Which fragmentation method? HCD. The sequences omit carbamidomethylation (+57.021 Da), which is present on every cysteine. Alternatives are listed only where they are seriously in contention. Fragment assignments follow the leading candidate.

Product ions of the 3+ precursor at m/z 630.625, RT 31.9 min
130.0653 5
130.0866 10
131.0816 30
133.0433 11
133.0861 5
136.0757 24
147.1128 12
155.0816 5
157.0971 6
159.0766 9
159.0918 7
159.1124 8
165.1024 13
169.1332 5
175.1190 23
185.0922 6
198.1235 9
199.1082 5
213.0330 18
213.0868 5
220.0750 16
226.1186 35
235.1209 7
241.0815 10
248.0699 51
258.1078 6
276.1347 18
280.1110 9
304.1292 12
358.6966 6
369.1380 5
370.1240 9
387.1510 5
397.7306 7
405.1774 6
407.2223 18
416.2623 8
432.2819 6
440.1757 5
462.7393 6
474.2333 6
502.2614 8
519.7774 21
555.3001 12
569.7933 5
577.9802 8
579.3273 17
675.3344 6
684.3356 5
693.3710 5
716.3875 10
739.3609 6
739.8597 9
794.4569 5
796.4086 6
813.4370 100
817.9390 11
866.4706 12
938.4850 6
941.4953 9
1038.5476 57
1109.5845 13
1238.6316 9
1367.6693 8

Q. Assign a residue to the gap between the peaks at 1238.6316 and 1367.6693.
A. A residue mass of 129.0426, that of glutamate (E), matches the observed gap of 129.0377.

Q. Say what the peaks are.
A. 133.04 [Imm-C(cam)], 136.08 [Imm-Y], 175.12 [y1], 198.12 [internal-PQ-CO], 220.08 [a2], 226.12 [internal-PQ], 235.12 [internal-PH], 248.07 [b2], 258.11 [internal-QE], 276.13 [internal-FQ], 358.70 [y5 2+], 369.14 [internal-QEE-H2O], 387.15 [internal-QEE], 405.18 [internal-FQE], 407.22 [y6 2+], 416.26 [y3], 462.74 [y7-NH3 2+], 519.78 [y8 2+], 555.30 [y9 2+], 579.33 [y4], 675.33 [y11-H2O 2+], 684.34 [y11 2+], 716.39 [y5], 739.36 [y12-H2O 2+], 739.86 [y12-NH3 2+], 796.41 [y6-NH3], 813.44 [y6], 941.50 [y7], 1038.55 [y8], 1109.58 [y9], 1238.63 [y10], 1367.67 [y11]

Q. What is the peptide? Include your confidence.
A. SCFQEEAPQPHYQLR
Match probability: 99%

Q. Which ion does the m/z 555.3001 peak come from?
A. Identity of m/z 555.3001: y9 2+ - the last 9 residues (APQPHYQLR), charge 2+.

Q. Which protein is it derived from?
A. Extracellular matrix protein 1 (ECM1, Q16610), residues 268 to 282.

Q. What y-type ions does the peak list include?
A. y1, y3, y4, y5, y6, y7, y8, y9, y10 and y11.

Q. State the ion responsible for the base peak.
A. m/z: 813.4370 | Ion: y6 | Description: the last 6 residues (PHYQLR), charge 1+